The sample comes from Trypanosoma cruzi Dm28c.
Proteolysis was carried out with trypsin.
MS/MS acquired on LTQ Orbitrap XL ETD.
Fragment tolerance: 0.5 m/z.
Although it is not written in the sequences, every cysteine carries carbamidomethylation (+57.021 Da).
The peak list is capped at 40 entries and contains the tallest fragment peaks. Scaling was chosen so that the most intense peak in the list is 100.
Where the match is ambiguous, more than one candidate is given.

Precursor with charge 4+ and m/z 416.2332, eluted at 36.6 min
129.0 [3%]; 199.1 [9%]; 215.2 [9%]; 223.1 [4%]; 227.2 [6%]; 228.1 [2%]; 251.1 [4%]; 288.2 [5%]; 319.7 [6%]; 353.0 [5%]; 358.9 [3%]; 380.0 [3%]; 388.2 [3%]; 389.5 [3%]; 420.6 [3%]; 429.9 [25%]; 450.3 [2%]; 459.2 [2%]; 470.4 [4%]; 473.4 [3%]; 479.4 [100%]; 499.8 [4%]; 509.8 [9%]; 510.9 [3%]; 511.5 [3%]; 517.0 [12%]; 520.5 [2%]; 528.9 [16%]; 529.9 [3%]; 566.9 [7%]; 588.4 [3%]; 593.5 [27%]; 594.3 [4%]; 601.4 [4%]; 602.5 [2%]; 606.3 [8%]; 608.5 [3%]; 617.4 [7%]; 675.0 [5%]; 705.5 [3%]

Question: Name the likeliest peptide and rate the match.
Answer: LLSYEVVADKDGKPK [0.99]

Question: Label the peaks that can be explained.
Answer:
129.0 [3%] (none); 199.1 [9%] (a2+); 215.2 [9%] (y4++); 223.1 [4%] (none); 227.2 [6%] (none); 228.1 [2%] (none); 251.1 [4%] (none); 288.2 [5%] (none); 319.7 [6%] (none); 353.0 [5%] (none); 358.9 [3%] (none); 380.0 [3%] (none); 388.2 [3%] (none); 389.5 [3%] (none); 420.6 [3%] (none); 429.9 [25%] (y8++); 450.3 [2%] (none); 459.2 [2%] (b4-H2O+); 470.4 [4%] (none); 473.4 [3%] (none); 479.4 [100%] (y9++); 499.8 [4%] (none); 509.8 [9%] (none); 510.9 [3%] (none); 511.5 [3%] (none); 517.0 [12%] (y14+++); 520.5 [2%] (none); 528.9 [16%] (y10++); 529.9 [3%] (none); 566.9 [7%] (none); 588.4 [3%] (b5-H2O+); 593.5 [27%] (y11++); 594.3 [4%] (none); 601.4 [4%] (none); 602.5 [2%] (none); 606.3 [8%] (b5+); 608.5 [3%] (none); 617.4 [7%] (b11++); 675.0 [5%] (y12++); 705.5 [3%] (b6+)

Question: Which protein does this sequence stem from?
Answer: Glucose-regulated protein 78 (TCDM_08367, V5BCB8), residues 112 to 126.

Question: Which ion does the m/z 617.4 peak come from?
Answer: That's b11++ at m/z 617.4, in other words the first 11 residues (LLSYEVVADKD), charge 2+.

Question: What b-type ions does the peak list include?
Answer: b5, b6 and b11.

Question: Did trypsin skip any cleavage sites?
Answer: Yes, 1; the enzyme did not cut after K10.